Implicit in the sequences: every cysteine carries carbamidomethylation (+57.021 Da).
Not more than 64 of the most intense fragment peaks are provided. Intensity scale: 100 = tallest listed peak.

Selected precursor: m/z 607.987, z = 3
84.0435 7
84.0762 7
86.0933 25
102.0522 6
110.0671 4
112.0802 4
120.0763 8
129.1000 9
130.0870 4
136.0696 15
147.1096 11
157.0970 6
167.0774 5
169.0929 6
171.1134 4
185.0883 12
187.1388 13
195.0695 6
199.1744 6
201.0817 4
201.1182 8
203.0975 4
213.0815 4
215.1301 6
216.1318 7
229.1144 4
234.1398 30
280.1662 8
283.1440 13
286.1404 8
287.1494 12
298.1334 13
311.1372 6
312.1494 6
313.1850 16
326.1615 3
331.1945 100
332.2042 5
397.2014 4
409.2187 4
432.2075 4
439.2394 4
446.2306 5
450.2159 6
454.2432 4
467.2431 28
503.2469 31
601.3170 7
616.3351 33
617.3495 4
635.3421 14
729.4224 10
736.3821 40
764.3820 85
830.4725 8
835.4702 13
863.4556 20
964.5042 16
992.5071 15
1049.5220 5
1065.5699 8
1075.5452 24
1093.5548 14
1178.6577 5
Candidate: YFRPAEVETLLGDPSK (99%)
Mods: none
Calculated mass: 1820.9309 Da
Explained intensity: 71%
Backbone bonds with an ion: 13 of 15
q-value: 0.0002
Stretches of unproven order: Y1-F2, P4-A5
Marked peaks:
84.04,immonium E-H2O
129.10,y1-H2O
130.09,y1-NH3
147.11,y1
157.10,y3-H2O^2
171.11,internal-LG
216.13,y2-H2O
234.14,y2
283.14,a2
286.14,internal-LGD
311.14,b2
313.19,y3-H2O
331.19,y3
432.21,b7^2
439.24,a3
446.23,y4
450.22,b3-NH3
454.24,internal-RPAE
467.24,b3
503.25,y5
616.34,y6
617.35,b5-H2O
635.34,b5
729.42,y7
736.38,a6
764.38,b6
830.47,y8
863.46,b7
964.50,a8
992.51,b8
1075.55,b9-H2O
1093.55,b9

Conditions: Proteolysis: trypsin.